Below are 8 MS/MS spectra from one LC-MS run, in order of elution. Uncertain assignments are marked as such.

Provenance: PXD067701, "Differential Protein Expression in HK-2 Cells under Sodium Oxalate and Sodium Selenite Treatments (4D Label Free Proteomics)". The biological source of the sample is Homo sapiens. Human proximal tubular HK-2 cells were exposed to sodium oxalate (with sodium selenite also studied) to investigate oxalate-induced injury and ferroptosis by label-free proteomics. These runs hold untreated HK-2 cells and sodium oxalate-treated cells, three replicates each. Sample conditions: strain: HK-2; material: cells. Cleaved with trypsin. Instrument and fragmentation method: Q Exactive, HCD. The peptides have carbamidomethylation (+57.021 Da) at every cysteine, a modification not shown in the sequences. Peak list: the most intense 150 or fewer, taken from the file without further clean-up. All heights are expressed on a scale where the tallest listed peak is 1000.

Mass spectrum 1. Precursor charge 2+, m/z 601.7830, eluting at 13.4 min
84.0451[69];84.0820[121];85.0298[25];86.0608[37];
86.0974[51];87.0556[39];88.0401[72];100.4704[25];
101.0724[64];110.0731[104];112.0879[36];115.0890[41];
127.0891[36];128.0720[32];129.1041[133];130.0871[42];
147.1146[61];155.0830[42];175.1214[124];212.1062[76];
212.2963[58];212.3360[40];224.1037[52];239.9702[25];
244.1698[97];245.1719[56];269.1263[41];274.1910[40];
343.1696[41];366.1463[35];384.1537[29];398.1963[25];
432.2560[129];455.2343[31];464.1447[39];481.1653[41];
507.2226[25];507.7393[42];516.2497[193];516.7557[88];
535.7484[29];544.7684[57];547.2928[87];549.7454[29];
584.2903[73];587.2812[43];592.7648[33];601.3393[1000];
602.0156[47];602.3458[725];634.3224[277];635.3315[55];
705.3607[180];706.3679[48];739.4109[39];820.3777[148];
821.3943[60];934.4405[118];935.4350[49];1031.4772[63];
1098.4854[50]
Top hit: NGPNDASDGTVR [confident]
Matched intensity: 39%
Cleavages seen: 10 of 11
Residues the ladder does not order: G9-T10
Fragment matches: 87.0556 (a1) | 88.0401 (Imm-D) | 112.0879 (Imm-R-NH3) | 127.0891 (GP-CO internal) | 155.0830 (GP internal) | 175.1214 (y1) | 212.1062 (PN internal) | 269.1263 (b3) | 274.1910 (y2) | 366.1463 (b4-NH3) | 384.1537 (GPND internal) | 432.2560 (y4) | 481.1653 (b5-NH3) | 507.7393 (y10-NH3 2+) | 516.2497 (y10 2+) | 516.7557 (y10 2+ iso1) | 535.7484 (y11-H2O 2+) | 544.7684 (y11 2+) | 547.2928 (y5) | 592.7648 (prec-H2O 2+) | 634.3224 (y6) | 635.3315 (y6 iso1) | 705.3607 (y7) | 706.3679 (y7 iso1) | 820.3777 (y8) | 934.4405 (y9) | 1031.4772 (y10)

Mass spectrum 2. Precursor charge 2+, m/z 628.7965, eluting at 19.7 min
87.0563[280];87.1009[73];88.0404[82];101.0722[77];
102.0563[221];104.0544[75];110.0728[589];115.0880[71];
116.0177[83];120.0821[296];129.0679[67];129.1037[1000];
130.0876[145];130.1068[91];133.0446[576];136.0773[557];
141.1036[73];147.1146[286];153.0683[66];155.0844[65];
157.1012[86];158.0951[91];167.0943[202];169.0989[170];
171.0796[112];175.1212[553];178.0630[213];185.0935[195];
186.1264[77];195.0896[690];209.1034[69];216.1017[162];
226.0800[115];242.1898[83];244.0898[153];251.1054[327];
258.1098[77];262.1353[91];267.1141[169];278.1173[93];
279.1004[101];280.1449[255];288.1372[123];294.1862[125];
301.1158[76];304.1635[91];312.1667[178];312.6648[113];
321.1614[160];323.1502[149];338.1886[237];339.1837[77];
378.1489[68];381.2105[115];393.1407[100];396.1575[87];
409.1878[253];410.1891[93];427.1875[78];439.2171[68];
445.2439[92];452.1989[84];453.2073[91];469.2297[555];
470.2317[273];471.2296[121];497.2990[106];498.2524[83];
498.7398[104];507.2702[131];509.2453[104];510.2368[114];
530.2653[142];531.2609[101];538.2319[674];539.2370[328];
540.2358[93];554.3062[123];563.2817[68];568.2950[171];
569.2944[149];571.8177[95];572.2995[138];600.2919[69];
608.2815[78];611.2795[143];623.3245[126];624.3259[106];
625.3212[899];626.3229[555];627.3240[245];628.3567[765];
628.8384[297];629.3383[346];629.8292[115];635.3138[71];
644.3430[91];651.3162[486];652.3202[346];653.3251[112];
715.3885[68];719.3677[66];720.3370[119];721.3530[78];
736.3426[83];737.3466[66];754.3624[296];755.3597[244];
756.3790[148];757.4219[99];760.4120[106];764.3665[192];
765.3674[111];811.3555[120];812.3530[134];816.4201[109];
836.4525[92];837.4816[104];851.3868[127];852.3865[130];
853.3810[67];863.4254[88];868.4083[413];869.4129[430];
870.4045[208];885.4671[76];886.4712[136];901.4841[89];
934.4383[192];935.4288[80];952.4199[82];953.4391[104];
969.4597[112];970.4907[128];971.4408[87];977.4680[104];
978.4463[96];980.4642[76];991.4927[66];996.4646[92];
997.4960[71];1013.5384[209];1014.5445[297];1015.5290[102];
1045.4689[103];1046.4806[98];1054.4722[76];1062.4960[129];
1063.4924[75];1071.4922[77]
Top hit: GHQFENYSFK [leaning]
Fragment matches: 87.0563 (Imm-N) | 101.0722 (Imm-Q) | 102.0563 (Imm-E) | 110.0728 (Imm-H) | 120.0821 (Imm-F) | 129.1037 (y1-H2O) | 130.0876 (y1-NH3) | 130.1068 (y1-H2O iso1) | 136.0773 (Imm-Y) | 147.1146 (y1) | 167.0943 (a2) | 195.0896 (b2) | 294.1862 (y2) | 323.1502 (b3) | 381.2105 (y3) | 600.2919 (y9 2+) | 934.4383 (y7) | 1045.4689 (y8-NH3) | 1046.4806 (y8-NH3 iso1) | 1062.4960 (y8) | 1063.4924 (y8 iso1)

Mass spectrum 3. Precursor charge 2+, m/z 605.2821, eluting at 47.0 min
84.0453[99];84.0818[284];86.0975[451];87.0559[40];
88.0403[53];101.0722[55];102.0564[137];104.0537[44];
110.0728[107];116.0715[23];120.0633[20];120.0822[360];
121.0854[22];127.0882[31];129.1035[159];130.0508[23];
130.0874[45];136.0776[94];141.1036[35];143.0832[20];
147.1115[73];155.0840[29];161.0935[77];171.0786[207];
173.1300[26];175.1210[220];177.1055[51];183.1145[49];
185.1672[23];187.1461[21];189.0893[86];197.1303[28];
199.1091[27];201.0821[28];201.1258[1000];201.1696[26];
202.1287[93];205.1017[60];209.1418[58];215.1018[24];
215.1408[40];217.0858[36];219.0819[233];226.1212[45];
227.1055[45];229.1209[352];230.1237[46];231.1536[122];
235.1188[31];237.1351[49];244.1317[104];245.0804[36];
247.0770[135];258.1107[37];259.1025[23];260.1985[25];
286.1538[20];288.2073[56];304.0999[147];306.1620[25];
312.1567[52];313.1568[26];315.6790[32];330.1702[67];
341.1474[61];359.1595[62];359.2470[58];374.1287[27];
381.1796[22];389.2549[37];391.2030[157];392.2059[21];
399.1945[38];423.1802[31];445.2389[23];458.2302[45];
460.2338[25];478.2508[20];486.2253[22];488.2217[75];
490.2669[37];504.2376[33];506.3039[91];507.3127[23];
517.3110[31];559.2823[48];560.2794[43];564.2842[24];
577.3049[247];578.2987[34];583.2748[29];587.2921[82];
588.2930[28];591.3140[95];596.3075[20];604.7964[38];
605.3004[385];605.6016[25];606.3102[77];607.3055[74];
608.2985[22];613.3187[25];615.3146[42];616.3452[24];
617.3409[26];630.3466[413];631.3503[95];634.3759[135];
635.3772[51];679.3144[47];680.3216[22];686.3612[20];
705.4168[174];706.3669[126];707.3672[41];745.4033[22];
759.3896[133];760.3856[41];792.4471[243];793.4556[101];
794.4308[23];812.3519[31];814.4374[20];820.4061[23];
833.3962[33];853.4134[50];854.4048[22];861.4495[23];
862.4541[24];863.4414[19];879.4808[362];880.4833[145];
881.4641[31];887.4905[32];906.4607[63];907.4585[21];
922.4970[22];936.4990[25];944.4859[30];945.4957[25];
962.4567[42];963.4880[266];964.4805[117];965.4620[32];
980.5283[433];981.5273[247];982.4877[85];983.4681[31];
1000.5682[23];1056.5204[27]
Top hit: DMGFEPQVMR [confident]
Matched intensity: 21%
Cleavages seen: 6 of 9
Residues the ladder does not order: D1-M2, P6-V8
Fragment matches: 84.0453 (Imm-E-H2O) | 88.0403 (a1) | 101.0722 (Imm-Q) | 102.0564 (Imm-E) | 104.0537 (Imm-M) | 120.0822 (Imm-F) | 121.0854 (Imm-F iso1) | 175.1210 (y1) | 219.0819 (a2) | 247.0770 (b2) | 304.0999 (b3) | 306.1620 (y2) | 315.6790 (y5 2+) | 613.3187 (y5-NH3) | 630.3466 (y5) | 631.3503 (y5 iso1) | 759.3896 (y6) | 906.4607 (y7) | 907.4585 (y7 iso1) | 963.4880 (y8)

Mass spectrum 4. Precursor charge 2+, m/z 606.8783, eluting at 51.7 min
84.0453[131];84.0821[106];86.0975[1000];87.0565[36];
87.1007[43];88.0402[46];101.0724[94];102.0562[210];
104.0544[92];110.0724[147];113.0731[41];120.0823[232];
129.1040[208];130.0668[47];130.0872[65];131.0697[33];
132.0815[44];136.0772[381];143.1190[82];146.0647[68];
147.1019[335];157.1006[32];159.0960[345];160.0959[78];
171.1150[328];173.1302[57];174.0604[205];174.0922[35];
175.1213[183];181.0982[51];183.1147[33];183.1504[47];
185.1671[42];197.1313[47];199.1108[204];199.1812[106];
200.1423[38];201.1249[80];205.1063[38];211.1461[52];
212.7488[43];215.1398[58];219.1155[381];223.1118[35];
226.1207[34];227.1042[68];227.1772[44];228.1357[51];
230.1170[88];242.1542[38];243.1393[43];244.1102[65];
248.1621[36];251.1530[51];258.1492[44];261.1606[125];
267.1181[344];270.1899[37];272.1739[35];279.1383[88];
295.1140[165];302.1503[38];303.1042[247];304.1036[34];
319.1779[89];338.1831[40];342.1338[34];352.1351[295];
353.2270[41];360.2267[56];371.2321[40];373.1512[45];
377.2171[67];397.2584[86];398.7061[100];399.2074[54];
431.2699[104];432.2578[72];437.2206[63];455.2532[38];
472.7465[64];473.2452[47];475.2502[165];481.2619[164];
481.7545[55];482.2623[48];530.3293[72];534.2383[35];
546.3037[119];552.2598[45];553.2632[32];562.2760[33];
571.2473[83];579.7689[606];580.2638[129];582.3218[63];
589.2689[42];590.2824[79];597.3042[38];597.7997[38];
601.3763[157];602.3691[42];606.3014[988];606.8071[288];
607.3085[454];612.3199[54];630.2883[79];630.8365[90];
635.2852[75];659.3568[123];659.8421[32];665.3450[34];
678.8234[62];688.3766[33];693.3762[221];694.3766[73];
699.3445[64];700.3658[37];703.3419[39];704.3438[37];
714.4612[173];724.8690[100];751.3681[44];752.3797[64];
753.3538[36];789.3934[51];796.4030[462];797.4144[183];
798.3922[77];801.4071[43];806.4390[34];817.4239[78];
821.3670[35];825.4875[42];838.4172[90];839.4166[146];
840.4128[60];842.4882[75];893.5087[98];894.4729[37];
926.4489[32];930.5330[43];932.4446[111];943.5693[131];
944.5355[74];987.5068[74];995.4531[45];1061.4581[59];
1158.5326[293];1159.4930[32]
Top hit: LGVTQLAVAVNK [fairly confident]
Matched intensity: 18%
Cleavages seen: 9 of 11
Residues the ladder does not order: L1-G2, N11-K12
Fragment matches: 84.0453 (Imm-Q-NH3) | 84.0821 (Imm-K-NH3) | 86.0975 (Imm-L/I) | 87.0565 (Imm-N) | 87.1007 (Imm-L/I iso1) | 101.0724 (Imm-Q) | 129.1040 (y1-H2O) | 130.0872 (y1-NH3) | 143.1190 (a2) | 171.1150 (b2) | 261.1606 (y2) | 270.1899 (b3) | 353.2270 (b4-H2O) | 360.2267 (y3) | 371.2321 (b4) | 431.2699 (y4) | 530.3293 (y5) | 601.3763 (y6) | 714.4612 (y7) | 825.4875 (y8-NH3) | 943.5693 (y9)

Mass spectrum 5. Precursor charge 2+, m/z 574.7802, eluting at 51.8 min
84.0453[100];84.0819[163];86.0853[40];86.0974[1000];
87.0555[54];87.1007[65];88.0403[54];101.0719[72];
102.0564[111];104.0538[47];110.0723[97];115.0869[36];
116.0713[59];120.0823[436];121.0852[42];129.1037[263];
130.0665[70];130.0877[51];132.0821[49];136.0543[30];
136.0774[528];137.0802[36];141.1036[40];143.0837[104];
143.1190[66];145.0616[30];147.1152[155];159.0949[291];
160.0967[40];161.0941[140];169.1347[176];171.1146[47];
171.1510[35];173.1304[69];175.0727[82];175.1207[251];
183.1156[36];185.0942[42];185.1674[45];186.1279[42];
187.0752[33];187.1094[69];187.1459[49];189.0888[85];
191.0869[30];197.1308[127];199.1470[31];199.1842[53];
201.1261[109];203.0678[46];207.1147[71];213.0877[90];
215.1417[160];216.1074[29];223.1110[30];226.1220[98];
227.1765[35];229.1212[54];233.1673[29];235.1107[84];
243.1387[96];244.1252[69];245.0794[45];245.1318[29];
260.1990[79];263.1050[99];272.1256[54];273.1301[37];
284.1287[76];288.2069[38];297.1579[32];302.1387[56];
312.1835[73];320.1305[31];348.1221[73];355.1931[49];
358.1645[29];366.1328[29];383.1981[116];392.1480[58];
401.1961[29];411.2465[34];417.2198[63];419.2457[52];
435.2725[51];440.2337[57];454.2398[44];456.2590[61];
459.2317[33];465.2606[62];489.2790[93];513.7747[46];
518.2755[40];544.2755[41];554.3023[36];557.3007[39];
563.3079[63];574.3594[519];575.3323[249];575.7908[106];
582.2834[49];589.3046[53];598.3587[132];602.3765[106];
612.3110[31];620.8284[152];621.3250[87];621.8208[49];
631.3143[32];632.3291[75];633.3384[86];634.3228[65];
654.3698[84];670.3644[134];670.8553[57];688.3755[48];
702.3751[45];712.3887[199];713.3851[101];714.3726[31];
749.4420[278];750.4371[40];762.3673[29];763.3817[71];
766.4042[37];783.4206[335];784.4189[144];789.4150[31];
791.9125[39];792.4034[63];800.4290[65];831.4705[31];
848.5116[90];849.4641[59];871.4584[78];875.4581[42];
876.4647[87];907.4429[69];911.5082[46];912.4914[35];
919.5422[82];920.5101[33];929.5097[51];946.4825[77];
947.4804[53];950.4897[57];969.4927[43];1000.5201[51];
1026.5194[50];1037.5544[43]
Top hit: DSYANYFIR [leaning]
Fragment matches: 86.0974 (Imm-L/I) | 87.0555 (Imm-N) | 87.1007 (Imm-L/I iso1) | 88.0403 (a1) | 120.0823 (Imm-F) | 121.0852 (Imm-F iso1) | 136.0774 (Imm-Y) | 137.0802 (Imm-Y iso1) | 175.0727 (a2) | 175.1207 (y1) | 203.0678 (b2) | 288.2069 (y2) | 348.1221 (b3-H2O) | 366.1328 (b3) | 435.2725 (y3) | 712.3887 (y5) | 766.4042 (y6-NH3) | 783.4206 (y6) | 784.4189 (y6 iso1) | 946.4825 (y7) | 947.4804 (y7 iso1)

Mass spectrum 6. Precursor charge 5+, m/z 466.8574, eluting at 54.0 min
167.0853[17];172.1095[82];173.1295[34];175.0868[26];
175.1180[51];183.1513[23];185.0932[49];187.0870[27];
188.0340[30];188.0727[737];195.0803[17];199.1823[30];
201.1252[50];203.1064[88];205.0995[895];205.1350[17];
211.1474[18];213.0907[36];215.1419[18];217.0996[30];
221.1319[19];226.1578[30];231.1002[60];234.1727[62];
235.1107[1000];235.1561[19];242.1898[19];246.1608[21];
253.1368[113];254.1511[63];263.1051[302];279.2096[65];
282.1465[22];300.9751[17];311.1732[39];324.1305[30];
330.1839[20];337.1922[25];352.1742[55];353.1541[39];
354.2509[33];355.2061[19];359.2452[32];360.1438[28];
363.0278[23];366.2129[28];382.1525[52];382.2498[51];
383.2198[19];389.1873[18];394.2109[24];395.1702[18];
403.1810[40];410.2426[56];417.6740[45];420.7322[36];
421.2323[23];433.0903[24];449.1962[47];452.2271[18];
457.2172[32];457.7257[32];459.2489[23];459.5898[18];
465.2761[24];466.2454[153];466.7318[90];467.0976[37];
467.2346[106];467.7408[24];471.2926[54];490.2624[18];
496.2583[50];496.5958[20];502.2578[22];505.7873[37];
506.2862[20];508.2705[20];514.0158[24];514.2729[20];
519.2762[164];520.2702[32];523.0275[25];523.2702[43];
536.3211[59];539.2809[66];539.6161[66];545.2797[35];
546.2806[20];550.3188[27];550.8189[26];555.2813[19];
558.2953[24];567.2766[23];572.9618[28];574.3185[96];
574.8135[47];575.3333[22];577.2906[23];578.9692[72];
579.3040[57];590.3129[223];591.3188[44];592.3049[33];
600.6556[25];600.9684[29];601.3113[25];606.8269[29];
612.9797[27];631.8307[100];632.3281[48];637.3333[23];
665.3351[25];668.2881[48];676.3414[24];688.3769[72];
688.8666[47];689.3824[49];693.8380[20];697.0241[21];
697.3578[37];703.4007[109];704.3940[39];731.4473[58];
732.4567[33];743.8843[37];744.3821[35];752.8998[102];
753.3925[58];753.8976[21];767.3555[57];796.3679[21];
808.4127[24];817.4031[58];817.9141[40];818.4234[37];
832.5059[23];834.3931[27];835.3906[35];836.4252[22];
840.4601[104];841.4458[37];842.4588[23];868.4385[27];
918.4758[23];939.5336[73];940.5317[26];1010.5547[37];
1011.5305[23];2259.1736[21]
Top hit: IKPGVTTEEIDHAVHLACIAR [confident]
Matched intensity: 24%
Cleavages seen: 17 of 20
Residues the ladder does not order: I1-K2, P3-V5
Fragment matches: 175.1180 (y1) | 242.1898 (b2) | 246.1608 (y2) | 254.1511 (PGV internal) | 324.1305 (DHA internal) | 359.2452 (y3) | 360.1438 (TEE internal) | 382.2498 (KPGV internal) | 383.2198 (y10 3+) | 420.7322 (y7 2+) | 421.2323 (y7 2+ iso1) | 459.2489 (y12 3+) | 502.2578 (y13 3+) | 505.7873 (y9 2+) | 506.2862 (y9 2+ iso1) | 519.2762 (y4) | 545.2797 (y14 3+) | 574.3185 (y10 2+) | 578.9692 (y15 3+) | 579.3040 (y15 3+ iso1) | 590.3129 (y5) | 591.3188 (y5 iso1) | 592.3049 (b11 2+) | 631.8307 (y11 2+) | 632.3281 (y11 2+ iso1) | 688.3769 (y12 2+) | 697.0241 (y19 3+) | 697.3578 (y19 3+ iso1) | 703.4007 (y6) | 743.8843 (y13-H2O 2+) | 744.3821 (y13-H2O 2+ iso1) | 752.8998 (y13 2+) | 808.4127 (y14-H2O 2+) | 817.4031 (y14 2+) | 840.4601 (y7) | 918.4758 (y16 2+) | 939.5336 (y8) | 940.5317 (y8 iso1) | 1010.5547 (y9)

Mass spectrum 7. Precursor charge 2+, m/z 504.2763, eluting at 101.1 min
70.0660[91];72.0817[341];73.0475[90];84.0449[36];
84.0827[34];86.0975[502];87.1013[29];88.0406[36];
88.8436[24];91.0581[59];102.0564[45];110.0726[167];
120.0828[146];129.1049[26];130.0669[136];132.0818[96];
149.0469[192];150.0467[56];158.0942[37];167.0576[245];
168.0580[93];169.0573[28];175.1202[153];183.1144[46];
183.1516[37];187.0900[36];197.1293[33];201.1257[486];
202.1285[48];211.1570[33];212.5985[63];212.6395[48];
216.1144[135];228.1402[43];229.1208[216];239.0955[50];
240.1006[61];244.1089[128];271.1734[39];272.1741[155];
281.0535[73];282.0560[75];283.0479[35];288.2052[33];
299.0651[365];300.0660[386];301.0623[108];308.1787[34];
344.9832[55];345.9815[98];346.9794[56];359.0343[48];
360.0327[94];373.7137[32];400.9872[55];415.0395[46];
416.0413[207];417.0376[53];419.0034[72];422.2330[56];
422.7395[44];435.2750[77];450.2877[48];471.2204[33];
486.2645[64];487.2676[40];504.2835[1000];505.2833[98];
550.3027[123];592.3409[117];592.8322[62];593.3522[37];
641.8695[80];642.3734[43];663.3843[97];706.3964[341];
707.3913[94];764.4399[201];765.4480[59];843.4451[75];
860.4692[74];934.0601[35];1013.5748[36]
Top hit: GWTLDFLR [fairly confident]
Matched intensity: 19%
Cleavages seen: 6 of 7
Residues the ladder does not order: G1-W2
Fragment matches: 86.0975 (Imm-L/I) | 87.1013 (Imm-L/I iso1) | 88.0406 (Imm-D) | 120.0828 (Imm-F) | 158.0942 (y1-NH3) | 175.1202 (y1) | 216.1144 (a2) | 244.1089 (b2) | 288.2052 (y2) | 373.7137 (y6-H2O 2+) | 435.2750 (y3) | 550.3027 (y4) | 663.3843 (y5) | 764.4399 (y6) | 765.4480 (y6 iso1)

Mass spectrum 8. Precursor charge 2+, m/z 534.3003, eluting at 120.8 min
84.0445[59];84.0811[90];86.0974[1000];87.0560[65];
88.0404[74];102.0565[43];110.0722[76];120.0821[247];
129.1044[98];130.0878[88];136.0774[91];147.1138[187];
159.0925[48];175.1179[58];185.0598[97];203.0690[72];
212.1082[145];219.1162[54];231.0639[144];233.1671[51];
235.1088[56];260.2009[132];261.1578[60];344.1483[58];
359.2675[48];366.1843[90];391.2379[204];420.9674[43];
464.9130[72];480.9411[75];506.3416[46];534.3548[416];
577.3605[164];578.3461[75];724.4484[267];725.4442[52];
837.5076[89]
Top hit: DDLFAFVIK [confident]
Matched intensity: 57%
Cleavages seen: 6 of 8
Residues the ladder does not order: F4-A5
Fragment matches: 84.0811 (Imm-K-NH3) | 86.0974 (Imm-L/I) | 88.0404 (a1) | 120.0821 (Imm-F) | 129.1044 (y1-H2O) | 130.0878 (y1-NH3) | 147.1138 (y1) | 203.0690 (a2) | 219.1162 (FA internal) | 231.0639 (b2) | 260.2009 (y2) | 344.1483 (b3) | 359.2675 (y3) | 366.1843 (FAF internal) | 506.3416 (y4) | 724.4484 (y6)